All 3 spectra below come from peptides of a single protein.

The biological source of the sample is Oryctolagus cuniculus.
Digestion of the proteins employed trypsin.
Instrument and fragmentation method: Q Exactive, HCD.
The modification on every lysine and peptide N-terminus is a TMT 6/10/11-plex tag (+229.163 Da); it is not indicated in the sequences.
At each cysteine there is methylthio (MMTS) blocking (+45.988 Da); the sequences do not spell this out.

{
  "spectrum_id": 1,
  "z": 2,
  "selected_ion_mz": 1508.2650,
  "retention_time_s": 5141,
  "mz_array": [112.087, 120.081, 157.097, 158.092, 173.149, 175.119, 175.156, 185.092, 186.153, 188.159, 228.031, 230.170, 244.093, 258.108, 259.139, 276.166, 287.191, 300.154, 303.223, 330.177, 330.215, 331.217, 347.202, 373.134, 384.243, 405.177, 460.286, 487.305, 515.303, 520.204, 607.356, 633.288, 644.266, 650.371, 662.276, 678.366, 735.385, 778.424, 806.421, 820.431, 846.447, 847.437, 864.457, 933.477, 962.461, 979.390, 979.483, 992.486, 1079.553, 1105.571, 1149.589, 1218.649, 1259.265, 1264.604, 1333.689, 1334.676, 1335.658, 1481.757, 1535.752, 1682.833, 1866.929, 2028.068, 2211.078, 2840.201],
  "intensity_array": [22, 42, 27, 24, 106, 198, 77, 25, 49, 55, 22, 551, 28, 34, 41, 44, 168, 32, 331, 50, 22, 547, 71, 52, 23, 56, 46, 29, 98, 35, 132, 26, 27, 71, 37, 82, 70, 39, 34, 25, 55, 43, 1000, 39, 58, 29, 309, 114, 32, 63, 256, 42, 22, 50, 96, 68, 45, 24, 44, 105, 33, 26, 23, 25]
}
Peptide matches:
#1 TPSYGAGELLDFSLADAVN[Deamidated]QEFLATR (confidence 99%)
Marked peaks:
- imm(R-NH3), 112.087
- imm(F), 120.081
- internal PS-CO, 157.097
- y1-NH3, 158.092
- y1, 175.119
- internal PS, 185.092
- cleaved tag, 230.170
- internal N[Deamidated]Q, 244.093
- internal QE, 258.108
- y2-NH3, 259.139
- y2, 276.166
- internal GEL, 300.154
- a1, 303.223
- y3-NH3, 330.177
- b1, 331.217
- y3, 347.202
- internal N[Deamidated]QE, 373.134
- internal QEF, 405.177
- y4, 460.286
- a3, 487.305
- b3, 515.303
- internal N[Deamidated]QEF, 520.204
- y5, 607.356
- a4, 650.371
- b4, 678.366
- b5, 735.385
- a6, 778.424
- b6, 806.421
- y7-H2O, 846.447
- y7-NH3, 847.437
- y7, 864.457
- y8-NH3, 962.461
- y8, 979.483
- b8, 992.486
- b9, 1105.571
- y10, 1149.589
- b10, 1218.649
- y11, 1264.604
- b11, 1333.689
- y12, 1335.658
- y15, 1682.833
- b16, 1866.929

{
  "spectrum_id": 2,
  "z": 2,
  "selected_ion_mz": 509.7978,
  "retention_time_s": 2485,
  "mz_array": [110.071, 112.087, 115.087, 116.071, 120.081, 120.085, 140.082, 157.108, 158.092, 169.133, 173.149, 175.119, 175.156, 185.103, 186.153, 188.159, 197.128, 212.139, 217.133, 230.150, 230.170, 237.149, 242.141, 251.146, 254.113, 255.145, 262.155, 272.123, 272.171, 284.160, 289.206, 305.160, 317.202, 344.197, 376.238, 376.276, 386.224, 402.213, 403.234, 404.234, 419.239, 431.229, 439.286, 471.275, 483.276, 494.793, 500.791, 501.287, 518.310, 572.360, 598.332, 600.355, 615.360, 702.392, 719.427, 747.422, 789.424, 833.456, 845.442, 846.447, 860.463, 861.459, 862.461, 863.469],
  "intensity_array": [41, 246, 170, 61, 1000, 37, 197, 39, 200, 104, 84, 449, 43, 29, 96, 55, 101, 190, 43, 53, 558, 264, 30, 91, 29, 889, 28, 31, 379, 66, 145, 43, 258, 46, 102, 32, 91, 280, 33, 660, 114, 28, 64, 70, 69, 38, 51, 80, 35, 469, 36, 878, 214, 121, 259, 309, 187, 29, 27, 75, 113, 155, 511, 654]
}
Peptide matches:
#1 SSPVFPR (confidence 99%)
Marked peaks:
- imm(R-NH3), 112.087
- imm(F), 120.081
- y1-H2O, 157.108
- y1-NH3, 158.092
- internal PV-CO, 169.133
- y1, 175.119
- internal PV, 197.128
- cleaved tag, 230.170
- y4-NH3++, 251.146
- y2-NH3, 255.145
- y2, 272.171
- internal SPV, 284.160
- a1, 289.206
- b1, 317.202
- internal PVF, 344.197
- a2, 376.238
- b2-H2O, 386.224
- y3-NH3, 402.213
- b2, 404.234
- y3, 419.239
- internal SPVF, 431.229
- b3-H2O, 483.276
- prec-H2O++, 500.791
- b3, 501.287
- y4, 518.310
- a4, 572.360
- y5-NH3, 598.332
- b4, 600.355
- y5, 615.360
- y6, 702.392
- a5, 719.427
- b5, 747.422

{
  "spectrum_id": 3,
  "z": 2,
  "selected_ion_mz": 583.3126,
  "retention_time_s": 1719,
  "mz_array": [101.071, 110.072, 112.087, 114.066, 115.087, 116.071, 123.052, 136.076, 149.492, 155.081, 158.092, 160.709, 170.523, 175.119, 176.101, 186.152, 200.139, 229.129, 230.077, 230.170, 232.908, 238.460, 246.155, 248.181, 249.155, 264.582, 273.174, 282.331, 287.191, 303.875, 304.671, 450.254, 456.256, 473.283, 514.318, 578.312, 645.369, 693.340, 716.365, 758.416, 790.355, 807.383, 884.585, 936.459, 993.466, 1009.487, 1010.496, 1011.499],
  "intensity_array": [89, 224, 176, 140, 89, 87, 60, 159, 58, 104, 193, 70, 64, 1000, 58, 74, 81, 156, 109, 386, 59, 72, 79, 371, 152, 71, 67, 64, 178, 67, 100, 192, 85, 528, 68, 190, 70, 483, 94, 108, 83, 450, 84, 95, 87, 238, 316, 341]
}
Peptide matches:
#1 GYQDNIAR (confidence 99%)
Marked peaks:
- imm(Q), 101.071
- imm(R-NH3), 112.087
- imm(Y), 136.076
- y1-NH3, 158.092
- y1, 175.119
- y2-NH3, 229.129
- internal DN, 230.077
- cleaved tag, 230.170
- y2, 246.155
- b1, 287.191
- b2, 450.254
- y4-NH3, 456.256
- y4, 473.283
- b3, 578.312
- b4, 693.340
- y6, 716.365
- b5-NH3, 790.355
- b5, 807.383

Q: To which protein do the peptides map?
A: Desmin (DES, G1SEF9).

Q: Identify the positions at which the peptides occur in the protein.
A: SSPVFPR (75-81), TPSYGAGELLDFSLADAVNQEFLATR (123-148), GYQDNIAR (405-412).

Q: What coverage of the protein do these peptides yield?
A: The peptides include 41 of the 513 residues of the protein (8%).